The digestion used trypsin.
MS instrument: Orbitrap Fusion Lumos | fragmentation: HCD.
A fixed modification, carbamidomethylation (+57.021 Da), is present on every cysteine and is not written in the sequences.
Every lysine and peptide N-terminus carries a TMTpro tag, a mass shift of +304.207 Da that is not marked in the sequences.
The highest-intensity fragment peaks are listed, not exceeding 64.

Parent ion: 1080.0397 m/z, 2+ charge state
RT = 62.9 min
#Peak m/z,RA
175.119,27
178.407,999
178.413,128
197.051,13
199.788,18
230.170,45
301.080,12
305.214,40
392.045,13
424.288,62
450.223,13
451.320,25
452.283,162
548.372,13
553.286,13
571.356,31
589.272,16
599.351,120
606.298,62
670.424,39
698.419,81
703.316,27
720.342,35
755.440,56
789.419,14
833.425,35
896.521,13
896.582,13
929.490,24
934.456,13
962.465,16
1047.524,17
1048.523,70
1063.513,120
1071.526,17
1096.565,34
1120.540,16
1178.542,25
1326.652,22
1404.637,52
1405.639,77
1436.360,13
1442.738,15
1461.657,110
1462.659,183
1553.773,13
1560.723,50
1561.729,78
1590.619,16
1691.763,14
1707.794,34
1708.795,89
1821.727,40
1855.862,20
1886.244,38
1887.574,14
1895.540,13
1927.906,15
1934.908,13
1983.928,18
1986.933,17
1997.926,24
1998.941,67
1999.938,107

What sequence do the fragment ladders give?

Charge 2+ and m/z 1080.0397 put the neutral mass of the precursor at 2158.065 Da.

y series, read from the C-terminus, beginning at water plus a proton (19.018):
y1 175.119: +156.101 = R
y(n) 606.298: +431.179 = a gap that this step does not resolve
y(n) 720.342: +114.044 = N
y(n) 833.425: +113.083 = L/I
y(n) 962.465: +129.040 = E
y(n) 1063.513: +101.048 = T
y(n) 1178.542: +115.029 = D
y(n) 1404.637: +226.095 = maybe E + P; order not shown
y(n) 1461.657: +57.020 = G
y(n) 1560.723: +99.066 = V
y(n) 1707.794: +147.071 = F
Last y -> MH+ (whole peptide): 451.28 = F with the terminal +304.21

The b series goes from the N-terminus, and its starting value is a proton (1.007):
b1 452.283: +451.276 = F with the terminal +304.21
b2 599.351: +147.068 = F
b3 698.419: +99.068 = V
b4 755.440: +57.021 = G
b(n) 1096.565: +341.125 = a gap that this step does not resolve
b(n) 1326.652: +230.087 = maybe E + T; order not shown
b(n) 1553.773: +227.121 = maybe A + R, or L/I + N, or Q + V; order not shown

These steps get as far as FFVG{226.095}DTELN{431.179}R, leaving the gaps open. I and L are not distinguished.

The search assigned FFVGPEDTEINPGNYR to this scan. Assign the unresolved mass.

226.095 Da is PE, whose residues add up to 226.095.
431.179 Da is PGNY, whose residues add up to 431.180.
The peptide's calculated mass is 2158.066 Da.

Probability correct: 99%
Annotation: y(1) at 175.119; y(5) at 606.298; y(6) at 720.342; y(7) at 833.425; y(8) at 962.465; y(9) at 1063.513; y(10) at 1178.542; y(12) at 1404.637; y(13) at 1461.657; y(14) at 1560.723; y(15) at 1707.794; b(1) at 452.283; b(2) at 599.351; b(3) at 698.419; b(4) at 755.440; b(7) at 1096.565; b(9) at 1326.652; b(11) at 1553.773; y(5)-NH3 at 589.272; y(6)-NH3 at 703.316; a(1) at 424.288; a(2) at 571.356; a(3) at 670.424; prec-NH3++ at 1071.526; intact tag at 305.214; y(12) M+1 at 1405.639; y(13) M+1 at 1462.659; y(14) M+1 at 1561.729